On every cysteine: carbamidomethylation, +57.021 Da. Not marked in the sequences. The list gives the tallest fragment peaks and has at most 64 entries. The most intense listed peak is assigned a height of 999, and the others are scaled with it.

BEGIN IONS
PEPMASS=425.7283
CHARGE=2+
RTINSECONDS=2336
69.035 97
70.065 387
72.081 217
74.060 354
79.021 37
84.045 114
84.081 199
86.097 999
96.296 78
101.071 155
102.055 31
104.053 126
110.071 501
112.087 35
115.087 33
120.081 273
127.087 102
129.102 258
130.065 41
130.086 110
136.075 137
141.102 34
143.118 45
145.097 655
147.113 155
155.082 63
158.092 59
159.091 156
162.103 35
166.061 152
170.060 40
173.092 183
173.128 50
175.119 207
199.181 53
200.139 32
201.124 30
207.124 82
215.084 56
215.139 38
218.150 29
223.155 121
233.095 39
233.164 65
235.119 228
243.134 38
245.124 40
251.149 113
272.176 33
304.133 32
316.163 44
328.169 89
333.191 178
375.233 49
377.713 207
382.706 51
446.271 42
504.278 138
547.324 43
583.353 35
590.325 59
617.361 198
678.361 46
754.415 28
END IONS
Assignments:
147.113,y1
333.191,y2
446.271,y3
547.324,y4
678.361,y5
173.092,b2
304.133,b3
129.102,y1-H2O
130.086,y1-NH3
316.163,y2-NH3
155.082,b2-H2O
74.060,a1
145.097,a2
84.081,immonium K-NH3
86.097,immonium L/I
104.053,immonium M
159.091,immonium W
Best match: TAMTLWK (fairly high, 95%)
PTMs: none
Chemical formula: C39H63N9O10S
Mass error: +0.2 ppm
Share of listed intensity explained: 44%
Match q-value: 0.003
Taxon: Escherichia coli
Order taken from the database: T1-A2

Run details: The sample comes from Escherichia coli. Proteolysis was carried out with trypsin. Setup: Q Exactive, HCD.